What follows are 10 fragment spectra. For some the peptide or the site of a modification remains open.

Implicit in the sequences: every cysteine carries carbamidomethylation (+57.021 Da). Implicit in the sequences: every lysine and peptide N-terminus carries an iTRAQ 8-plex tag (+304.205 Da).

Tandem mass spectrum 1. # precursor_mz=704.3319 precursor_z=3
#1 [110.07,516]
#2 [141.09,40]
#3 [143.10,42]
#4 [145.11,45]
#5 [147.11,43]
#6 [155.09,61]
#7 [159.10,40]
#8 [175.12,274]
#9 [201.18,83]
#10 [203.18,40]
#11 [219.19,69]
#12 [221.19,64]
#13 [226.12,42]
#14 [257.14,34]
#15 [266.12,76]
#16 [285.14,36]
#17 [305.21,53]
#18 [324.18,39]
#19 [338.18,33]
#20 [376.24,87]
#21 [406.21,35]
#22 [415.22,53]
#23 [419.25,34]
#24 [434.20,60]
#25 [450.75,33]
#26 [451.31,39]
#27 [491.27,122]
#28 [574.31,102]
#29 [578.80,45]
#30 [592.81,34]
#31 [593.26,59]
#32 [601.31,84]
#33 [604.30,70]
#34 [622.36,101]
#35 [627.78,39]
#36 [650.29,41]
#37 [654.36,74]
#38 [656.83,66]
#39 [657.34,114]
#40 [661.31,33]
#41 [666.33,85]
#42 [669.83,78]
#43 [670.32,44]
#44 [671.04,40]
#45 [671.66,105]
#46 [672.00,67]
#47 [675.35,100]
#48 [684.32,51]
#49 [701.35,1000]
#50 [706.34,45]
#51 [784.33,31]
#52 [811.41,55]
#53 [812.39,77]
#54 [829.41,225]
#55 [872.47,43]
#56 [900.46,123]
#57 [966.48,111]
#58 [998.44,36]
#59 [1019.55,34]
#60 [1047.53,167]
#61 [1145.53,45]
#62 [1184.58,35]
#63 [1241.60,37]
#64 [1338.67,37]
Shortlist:
- ADT[Phospho]TPGAFHQPGIGSDR (prob. 55%)
- ADTT[Phospho]PGAFHQPGIGSDR (prob. 40%)
Same sequence; the site is what is uncertain.
Source protein: Uncharacterized protein (PHATRDRAFT_42738, B7FPD0)
Location: 107-123
Marked peaks (first sequence): y(7) = 701.35, immonium H = 110.07, y(1) = 175.12, y(8) = 829.41, b(8)-H3PO4 = 1047.53, b(7)-H3PO4 = 900.46, b(2) = 491.27, y(9) = 966.48, b(3)-H3PO4 = 574.31, b(4)-H3PO4 = 675.35, b(1) = 376.24, y(13) 2+ = 669.83, y(8)-NH3 = 812.39, int. HQ = 266.12, y(6) = 604.30, b(10)-H3PO4 2+ = 656.83, y(4) = 434.20, y(8)-H2O = 811.41, y(8) 2+ = 415.22, y(7)-NH3 = 684.32, b(8) = 1145.53, int. QP = 226.12, y(12) = 1241.60, y(13) = 1338.67, b(7) = 998.44, int. FH = 285.14, y(8)-H2O 2+ = 406.21, y(11) = 1184.58, b(9)-H3PO4 2+ = 592.81, int. FH-CO = 257.14, y(13)-NH3 2+ = 661.31

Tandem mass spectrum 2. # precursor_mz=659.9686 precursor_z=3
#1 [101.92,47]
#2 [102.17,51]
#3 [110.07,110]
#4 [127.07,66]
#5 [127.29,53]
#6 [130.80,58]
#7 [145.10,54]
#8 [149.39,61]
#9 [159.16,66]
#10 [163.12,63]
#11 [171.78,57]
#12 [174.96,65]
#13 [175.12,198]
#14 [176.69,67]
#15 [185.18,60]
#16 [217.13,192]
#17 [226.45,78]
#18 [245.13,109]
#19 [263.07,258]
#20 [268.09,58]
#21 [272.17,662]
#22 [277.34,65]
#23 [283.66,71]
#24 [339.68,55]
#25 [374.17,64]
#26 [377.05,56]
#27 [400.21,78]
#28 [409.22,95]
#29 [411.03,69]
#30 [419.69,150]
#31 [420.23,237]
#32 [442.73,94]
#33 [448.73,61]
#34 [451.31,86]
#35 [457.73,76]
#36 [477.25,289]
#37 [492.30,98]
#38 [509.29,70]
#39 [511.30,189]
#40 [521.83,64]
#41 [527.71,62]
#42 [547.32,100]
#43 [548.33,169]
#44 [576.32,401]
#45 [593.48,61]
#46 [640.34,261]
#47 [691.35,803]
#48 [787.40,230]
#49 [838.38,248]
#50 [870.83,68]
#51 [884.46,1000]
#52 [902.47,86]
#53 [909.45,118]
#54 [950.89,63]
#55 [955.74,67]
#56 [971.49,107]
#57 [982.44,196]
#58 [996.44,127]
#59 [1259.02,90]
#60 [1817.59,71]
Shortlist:
- DGVDM[Oxidation]ASPFEGLS[Phospho]PR (prob. 99%)
Calculated monoisotopic mass: 1976.8858 Da
Source protein: Transmembrane protein (PTTT1_LOCUS27832, A0A8J9S888)
Location: 397-411
Marked peaks: y(8)-H3PO4 = 884.46, b(4) = 691.35, y(2) = 272.17, b(3) = 576.32, b(2) = 477.25, y(6)-H3PO4 = 640.34, int. DM[Oxidation] = 263.07, b(5) = 838.38, b(1) = 420.23, y(7)-H3PO4 = 787.40, y(1) = 175.12, y(8) = 982.44, int. PF-CO = 217.13, y(5)-H3PO4 = 511.30, a(3) = 548.33, b(7) = 996.44, int. PF = 245.13, y(9)-H3PO4 = 971.49, y(8)-H3PO4 2+ = 442.73, int. PFE = 374.17

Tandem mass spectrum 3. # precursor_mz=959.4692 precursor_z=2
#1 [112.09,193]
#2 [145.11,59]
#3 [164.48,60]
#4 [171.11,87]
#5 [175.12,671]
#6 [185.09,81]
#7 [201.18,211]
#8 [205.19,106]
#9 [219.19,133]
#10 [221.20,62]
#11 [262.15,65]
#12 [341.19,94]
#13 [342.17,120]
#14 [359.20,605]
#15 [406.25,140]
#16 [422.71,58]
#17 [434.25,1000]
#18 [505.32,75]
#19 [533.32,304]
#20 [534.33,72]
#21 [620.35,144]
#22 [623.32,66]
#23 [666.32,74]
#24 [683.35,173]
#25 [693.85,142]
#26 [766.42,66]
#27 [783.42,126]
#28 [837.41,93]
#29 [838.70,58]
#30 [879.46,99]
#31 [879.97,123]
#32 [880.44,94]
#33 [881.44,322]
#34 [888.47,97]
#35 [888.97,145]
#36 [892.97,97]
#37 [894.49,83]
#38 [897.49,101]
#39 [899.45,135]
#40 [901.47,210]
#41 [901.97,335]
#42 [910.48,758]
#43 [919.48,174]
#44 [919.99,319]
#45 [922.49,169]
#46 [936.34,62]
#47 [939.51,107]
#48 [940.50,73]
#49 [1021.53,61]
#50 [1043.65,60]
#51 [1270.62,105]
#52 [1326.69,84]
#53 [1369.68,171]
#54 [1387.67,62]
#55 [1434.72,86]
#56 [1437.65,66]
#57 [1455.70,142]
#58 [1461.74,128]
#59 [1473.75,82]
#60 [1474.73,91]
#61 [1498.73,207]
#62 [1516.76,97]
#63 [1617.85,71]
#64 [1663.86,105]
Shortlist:
- EVSYRPTPTGS[Phospho]PSR (prob. 80%)
- EVSYRPT[Phospho]PTGSPSR (prob. 15%)
Same sequence; the site is what is uncertain.
Source protein: Exocyst complex subunit EXOC6/Sec15 C-terminal domain-containing protein (PHATRDRAFT_42858, B7FPT6)
Location: 7-20
Marked peaks (first sequence): b(1) = 434.25, parent-H3PO4 2+ = 910.48, y(1) = 175.12, y(3) = 359.20, y(9)-H3PO4 = 881.44, b(2) = 533.32, immonium R-NH3 = 112.09, y(7)-H3PO4 = 683.35, b(5)-NH3 = 922.49, b(3) = 620.35, y(13)-H3PO4 2+ = 693.85, a(1) = 406.25, b(11)-H3PO4 = 1461.74, b(4) = 783.42, y(3)-NH3 = 342.17, b(5) = 939.51, y(3)-H2O = 341.19, int. PS = 185.09, a(2) = 505.32, y(2) = 262.15

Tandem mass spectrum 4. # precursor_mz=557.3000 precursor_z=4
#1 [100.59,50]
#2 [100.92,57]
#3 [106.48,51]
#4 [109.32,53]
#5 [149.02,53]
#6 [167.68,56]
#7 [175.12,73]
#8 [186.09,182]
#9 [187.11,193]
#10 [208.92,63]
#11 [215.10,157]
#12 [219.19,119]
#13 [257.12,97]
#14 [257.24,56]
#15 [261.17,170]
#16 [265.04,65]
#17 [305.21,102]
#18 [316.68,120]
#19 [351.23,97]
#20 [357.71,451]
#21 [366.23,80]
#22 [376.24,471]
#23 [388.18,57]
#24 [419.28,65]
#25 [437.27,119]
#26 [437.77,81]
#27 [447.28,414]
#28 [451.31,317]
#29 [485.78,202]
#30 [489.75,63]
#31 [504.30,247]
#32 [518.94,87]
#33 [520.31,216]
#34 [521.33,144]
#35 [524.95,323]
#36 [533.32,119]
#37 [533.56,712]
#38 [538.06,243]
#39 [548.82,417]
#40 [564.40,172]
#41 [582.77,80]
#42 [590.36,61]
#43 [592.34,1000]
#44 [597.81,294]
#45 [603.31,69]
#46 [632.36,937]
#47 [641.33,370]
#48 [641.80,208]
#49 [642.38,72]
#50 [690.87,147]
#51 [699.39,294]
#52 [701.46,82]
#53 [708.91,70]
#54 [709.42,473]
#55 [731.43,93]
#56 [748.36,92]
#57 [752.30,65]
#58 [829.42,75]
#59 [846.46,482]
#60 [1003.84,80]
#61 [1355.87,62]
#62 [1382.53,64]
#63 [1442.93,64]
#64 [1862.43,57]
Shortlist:
- AAGQVDVSGPS[Phospho]TAHIK (prob. 90%)
- AAGQVDVSGPST[Phospho]AHIK (prob. 5%)
Same sequence; the site is what is uncertain.
Calculated monoisotopic mass: 2225.1667 Da
Source protein: Signal recognition particle subunit SRP72 (PHATRDRAFT_48508, B7G7I1)
Location: 663-678
Marked peaks (first sequence): y(9)-H3PO4 2+ = 592.34, b(4) = 632.36, b(6) = 846.46, b(1) = 376.24, y(8)-H3PO4 2+ = 548.82, b(2) = 447.28, y(9) 2+ = 641.33, y(1) = 451.31, y(8) 2+ = 597.81, y(11)-H3PO4 2+ = 699.39, b(3) = 504.30, y(7)-H3PO4 2+ = 520.31, int. VS = 187.11, int. GQ = 186.09, y(2) = 564.40, int. VD = 215.10, y(5) 2+ = 437.27, cleaved tag = 305.21, int. AGQ = 257.12, y(3) 2+ = 351.23, b(5) = 731.43, y(11) 2+ = 748.36, y(3) = 701.46, b(6)-NH3 = 829.42

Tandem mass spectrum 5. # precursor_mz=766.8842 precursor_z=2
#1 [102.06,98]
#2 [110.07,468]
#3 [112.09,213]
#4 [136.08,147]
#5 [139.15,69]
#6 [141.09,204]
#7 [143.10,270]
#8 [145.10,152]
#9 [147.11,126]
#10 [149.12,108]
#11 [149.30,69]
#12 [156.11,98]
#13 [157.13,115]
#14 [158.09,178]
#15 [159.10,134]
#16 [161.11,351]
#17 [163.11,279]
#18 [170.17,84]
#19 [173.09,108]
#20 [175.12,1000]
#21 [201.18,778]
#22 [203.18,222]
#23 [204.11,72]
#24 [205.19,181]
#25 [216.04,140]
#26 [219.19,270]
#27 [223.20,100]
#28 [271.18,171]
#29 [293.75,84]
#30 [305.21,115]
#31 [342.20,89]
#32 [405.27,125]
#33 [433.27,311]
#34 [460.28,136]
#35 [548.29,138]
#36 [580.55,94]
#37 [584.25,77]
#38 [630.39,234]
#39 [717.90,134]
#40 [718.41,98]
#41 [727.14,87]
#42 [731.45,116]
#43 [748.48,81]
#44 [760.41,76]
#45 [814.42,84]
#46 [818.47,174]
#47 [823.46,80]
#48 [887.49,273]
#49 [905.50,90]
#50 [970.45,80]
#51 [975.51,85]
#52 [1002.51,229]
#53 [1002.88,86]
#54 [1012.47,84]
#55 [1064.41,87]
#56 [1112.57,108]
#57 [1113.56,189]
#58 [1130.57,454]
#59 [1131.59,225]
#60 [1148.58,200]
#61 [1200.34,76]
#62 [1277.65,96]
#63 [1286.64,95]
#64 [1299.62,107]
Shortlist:
- QDS[Phospho]STGLTALR (prob. 90%)
- QDSS[Phospho]TGLTALR (prob. 5%)
Same sequence; the site is what is uncertain.
Calculated monoisotopic mass: 1531.7550 Da
Source protein: Uncharacterized protein (PHATRDRAFT_bd1686, B7S450)
Location: 495-505
Marked peaks (first sequence): y(1) = 175.12, b(1) = 433.27, y(9)-H3PO4 = 887.49, y(6) = 630.39, y(10)-H3PO4 = 1002.51, immonium R-NH3 = 112.09, y(1)-NH3 = 158.09, y(8) = 818.47, y(2)-NH3 = 271.18, b(2) = 548.29, y(4) = 460.28, parent-H3PO4 2+ = 717.90, a(1) = 405.27, y(7) = 731.45, cleaved tag = 305.21, y(3)-NH3 = 342.20, b(7)-H3PO4 = 975.51

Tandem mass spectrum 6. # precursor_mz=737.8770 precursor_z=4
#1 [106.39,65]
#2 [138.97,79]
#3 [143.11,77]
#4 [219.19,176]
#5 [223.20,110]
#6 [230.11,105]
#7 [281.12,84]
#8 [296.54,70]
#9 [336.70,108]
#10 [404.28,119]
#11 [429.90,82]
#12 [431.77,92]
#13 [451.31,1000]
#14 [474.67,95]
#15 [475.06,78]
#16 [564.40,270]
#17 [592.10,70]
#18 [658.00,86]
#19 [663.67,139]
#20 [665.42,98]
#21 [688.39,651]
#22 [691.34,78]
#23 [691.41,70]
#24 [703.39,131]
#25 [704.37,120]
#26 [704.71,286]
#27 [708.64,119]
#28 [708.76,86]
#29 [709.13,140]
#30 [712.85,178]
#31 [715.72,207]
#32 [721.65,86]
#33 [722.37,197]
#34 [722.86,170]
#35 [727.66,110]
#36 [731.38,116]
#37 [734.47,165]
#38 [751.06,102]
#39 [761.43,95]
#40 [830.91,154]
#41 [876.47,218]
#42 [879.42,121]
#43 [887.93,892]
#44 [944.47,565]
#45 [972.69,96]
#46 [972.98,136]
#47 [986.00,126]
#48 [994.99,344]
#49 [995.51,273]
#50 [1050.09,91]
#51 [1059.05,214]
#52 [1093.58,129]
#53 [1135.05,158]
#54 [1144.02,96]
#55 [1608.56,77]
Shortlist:
- VGASAADVNDDRNANLTQS[Phospho]TIK (prob. 55%)
- VGASAADVNDDRNANLTQST[Phospho]IK (prob. 30%)
Same sequence; the site is what is uncertain.
Source protein: Uncharacterized protein (PTTT1_LOCUS47551, A0A8J9SHW6)
Location: 107-128
Marked peaks (first sequence): y(1) = 451.31, b(15) 2+ = 887.93, y(10)-H3PO4 2+ = 688.39, b(16) 2+ = 944.47, b(17) 2+ = 994.99, y(2) = 564.40, b(7) = 876.47, y(4)-H3PO4 = 734.47, b(14) 2+ = 830.91, b(17)-H2O 2+ = 986.00, b(15)-NH3 2+ = 879.42, b(1) = 404.28, int. TQ = 230.11, b(6) = 761.43, y(5)-H3PO4 2+ = 431.77

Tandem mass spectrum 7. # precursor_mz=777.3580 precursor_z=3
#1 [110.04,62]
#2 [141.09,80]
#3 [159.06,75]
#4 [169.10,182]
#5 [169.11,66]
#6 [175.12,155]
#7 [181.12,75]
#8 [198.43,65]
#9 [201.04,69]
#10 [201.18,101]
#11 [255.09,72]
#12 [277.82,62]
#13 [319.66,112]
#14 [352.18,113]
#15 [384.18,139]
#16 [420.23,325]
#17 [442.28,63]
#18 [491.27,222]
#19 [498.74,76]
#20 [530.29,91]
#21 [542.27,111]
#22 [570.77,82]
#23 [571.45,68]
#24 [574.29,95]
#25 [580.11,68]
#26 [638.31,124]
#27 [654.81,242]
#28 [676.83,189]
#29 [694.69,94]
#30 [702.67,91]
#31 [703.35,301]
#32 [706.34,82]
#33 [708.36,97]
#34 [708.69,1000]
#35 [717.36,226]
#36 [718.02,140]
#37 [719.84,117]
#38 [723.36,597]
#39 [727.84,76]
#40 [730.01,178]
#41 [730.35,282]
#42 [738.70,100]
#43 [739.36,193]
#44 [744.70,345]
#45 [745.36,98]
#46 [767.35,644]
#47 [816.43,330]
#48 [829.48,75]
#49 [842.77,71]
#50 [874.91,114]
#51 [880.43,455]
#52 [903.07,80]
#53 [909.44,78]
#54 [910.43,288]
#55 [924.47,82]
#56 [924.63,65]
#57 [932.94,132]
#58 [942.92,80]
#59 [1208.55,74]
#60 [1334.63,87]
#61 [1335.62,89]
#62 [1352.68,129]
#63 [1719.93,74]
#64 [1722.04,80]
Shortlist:
- DAM[Oxidation]ELPATSS[Phospho]SSSTSFRR (prob. 30%)
- DAM[Oxidation]ELPATSSSSSTS[Phospho]FRR (prob. 15%)
- DAM[Oxidation]ELPATSSSSS[Phospho]TSFRR (prob. 10%)
- DAM[Oxidation]ELPATSSS[Phospho]SSTSFRR (prob. 10%)
Same sequence; the site is what is uncertain.
Marked peaks (first sequence): b(4) = 767.35, b(5) = 880.43, parent-H3PO4 3+ = 744.70, b(5)-CH4SO = 816.43, b(1) = 420.23, b(4)-CH4SO = 703.35, y(8)-NH3 = 910.43, b(2) = 491.27, a(4) = 739.36, y(13)-H3PO4 2+ = 676.83, y(1) = 175.12, b(3) = 638.31, y(10)-H3PO4 2+ = 542.27, y(8)-H2O = 909.44, y(9)-H3PO4 2+ = 498.74

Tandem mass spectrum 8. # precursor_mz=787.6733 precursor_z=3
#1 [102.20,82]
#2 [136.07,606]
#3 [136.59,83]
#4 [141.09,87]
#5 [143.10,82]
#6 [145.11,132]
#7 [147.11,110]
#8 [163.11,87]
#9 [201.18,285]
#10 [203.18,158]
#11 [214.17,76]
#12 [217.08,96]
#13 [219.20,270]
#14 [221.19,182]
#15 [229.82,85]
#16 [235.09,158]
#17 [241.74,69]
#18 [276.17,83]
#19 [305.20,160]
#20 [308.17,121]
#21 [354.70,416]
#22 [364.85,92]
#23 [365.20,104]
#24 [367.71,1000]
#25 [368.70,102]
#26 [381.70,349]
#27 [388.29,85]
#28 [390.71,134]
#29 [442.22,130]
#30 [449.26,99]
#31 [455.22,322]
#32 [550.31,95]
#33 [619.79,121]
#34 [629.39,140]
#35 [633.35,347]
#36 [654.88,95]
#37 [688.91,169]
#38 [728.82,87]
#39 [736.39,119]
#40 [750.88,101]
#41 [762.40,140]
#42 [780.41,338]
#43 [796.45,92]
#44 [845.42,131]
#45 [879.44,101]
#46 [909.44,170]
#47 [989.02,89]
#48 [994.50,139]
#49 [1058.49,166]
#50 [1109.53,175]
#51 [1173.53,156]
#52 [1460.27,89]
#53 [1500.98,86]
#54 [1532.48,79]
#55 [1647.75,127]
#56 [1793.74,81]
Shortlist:
- SGTT[Phospho]FM[Oxidation]YDDM[Oxidation]KESE (prob. 95%)
Calculated monoisotopic mass: 2360.0051 Da
Source protein: Ubiquitin extension protein 3 (UBI3, B7FY02)
Location: 142-155
Marked peaks: immonium Y = 136.07, b(4)-H3PO4 = 633.35, b(5)-H3PO4 = 780.41, y(7)-CH4SO = 1109.53, y(6) = 1058.49, y(2) = 235.09, y(7) = 1173.53, y(6)-CH4SO = 994.50, b(2) = 449.26, y(2)-H2O = 217.08, b(3) = 550.31, y(4) = 796.45

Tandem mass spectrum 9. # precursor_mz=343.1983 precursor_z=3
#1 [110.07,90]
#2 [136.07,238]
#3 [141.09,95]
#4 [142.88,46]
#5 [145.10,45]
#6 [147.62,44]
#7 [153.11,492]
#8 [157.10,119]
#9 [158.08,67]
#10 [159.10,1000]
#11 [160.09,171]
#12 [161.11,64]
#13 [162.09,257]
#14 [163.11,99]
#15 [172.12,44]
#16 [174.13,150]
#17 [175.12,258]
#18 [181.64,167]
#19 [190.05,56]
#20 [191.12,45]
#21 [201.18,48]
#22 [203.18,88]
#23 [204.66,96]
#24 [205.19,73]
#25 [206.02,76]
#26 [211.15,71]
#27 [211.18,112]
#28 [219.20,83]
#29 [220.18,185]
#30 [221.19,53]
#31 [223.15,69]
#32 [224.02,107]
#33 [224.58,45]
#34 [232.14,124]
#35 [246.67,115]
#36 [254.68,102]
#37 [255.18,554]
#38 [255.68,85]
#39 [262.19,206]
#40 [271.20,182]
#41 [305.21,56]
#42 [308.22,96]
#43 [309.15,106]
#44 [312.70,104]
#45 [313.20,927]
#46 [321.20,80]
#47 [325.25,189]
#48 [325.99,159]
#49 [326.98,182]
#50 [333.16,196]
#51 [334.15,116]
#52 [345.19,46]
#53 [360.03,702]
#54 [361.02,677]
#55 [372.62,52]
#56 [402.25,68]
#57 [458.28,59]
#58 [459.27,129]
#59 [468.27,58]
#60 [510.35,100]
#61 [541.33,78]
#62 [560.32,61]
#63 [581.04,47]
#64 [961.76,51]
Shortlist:
- YTGGIGR (prob. 90%)
Calculated monoisotopic mass: 1026.5765 Da
Marked peaks: y(1) = 175.12, immonium Y = 136.07, y(5) = 459.27, y(2) = 232.14, a(2) = 541.33, y(4) = 402.25, y(6) = 560.32, b(1) = 468.27

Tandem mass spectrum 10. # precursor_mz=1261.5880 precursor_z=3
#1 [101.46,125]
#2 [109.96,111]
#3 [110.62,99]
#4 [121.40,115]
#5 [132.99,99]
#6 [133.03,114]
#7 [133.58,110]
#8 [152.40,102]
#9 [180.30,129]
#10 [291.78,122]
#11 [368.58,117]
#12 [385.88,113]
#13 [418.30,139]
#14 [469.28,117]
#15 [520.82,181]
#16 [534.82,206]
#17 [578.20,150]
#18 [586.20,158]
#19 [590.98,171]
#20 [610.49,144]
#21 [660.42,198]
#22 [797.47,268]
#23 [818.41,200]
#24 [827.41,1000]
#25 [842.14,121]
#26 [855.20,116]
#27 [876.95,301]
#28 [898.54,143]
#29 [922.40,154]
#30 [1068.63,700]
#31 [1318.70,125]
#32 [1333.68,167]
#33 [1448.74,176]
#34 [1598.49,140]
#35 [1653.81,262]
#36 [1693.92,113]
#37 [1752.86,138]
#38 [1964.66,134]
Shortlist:
- LIEHTGLPEDEDVPAKDES[Phospho]PDTSDAEVDA (prob. 70%)
- LIEHTGLPEDEDVPAKDESPDTS[Phospho]DAEVDA (prob. 10%)
- LIEHTGLPEDEDVPAKDESPDT[Phospho]SDAEVDA (prob. 5%)
Same sequence; the site is what is uncertain.
Source protein: Uncharacterized protein (PHATRDRAFT_47667, B7G4H1)
Location: 578-606
Marked peaks (first sequence): b(12) 2+ = 827.41, b(7) = 1068.63, b(13) 2+ = 876.95, b(4) = 797.47, b(12) = 1653.81, b(7) 2+ = 534.82, b(12)-H2O 2+ = 818.41, b(3) = 660.42, b(19)-H3PO4 2+ = 1333.68, int. PEDED = 586.20, b(5) = 898.54, b(1) = 418.30, b(13) = 1752.86, b(6)-H2O 2+ = 469.28

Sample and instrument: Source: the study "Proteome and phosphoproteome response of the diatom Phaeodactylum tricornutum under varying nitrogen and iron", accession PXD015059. The sample was sourced from Phaeodactylum tricornutum. For digestion, trypsin was used. Acquisition was done on LTQ Orbitrap Velos.